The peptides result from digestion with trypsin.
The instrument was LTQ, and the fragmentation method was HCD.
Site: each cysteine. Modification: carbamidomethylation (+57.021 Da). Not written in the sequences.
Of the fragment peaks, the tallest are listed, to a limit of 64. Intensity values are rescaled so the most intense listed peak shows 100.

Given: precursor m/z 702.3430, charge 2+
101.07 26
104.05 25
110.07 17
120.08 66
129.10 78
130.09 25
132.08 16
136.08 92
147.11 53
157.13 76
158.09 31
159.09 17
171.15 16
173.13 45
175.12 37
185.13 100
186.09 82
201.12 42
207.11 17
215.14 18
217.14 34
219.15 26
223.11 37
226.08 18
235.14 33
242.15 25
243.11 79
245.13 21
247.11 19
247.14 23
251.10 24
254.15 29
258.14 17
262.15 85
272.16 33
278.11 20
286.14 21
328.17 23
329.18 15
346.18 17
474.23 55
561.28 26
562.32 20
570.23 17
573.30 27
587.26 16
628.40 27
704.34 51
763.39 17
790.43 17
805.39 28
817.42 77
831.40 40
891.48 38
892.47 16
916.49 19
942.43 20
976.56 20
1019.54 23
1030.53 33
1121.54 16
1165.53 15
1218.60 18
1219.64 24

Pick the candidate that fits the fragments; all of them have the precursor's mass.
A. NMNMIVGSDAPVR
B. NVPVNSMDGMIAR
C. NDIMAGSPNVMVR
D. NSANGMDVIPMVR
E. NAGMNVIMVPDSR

E

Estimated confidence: 99%
Peaks accounted for:
y1	175.12
y2	262.15
y4	474.23
y5	573.30
y6	704.34
y7	817.42
y8	916.49
y9	1030.53
y11	1218.60
b2	186.09
b3	243.11
b6	587.26
b3-NH3	226.08
b6-NH3	570.23
a2	158.09
int MVP	328.17
Imm-M	104.05
Probable co-eluting peptide: IASLQTEVSSLQK (2+, m/z 702.39): y1 147.11, b2 185.13, b3 272.16, y5 562.32, y7 790.43, y8 891.48, y9 1019.54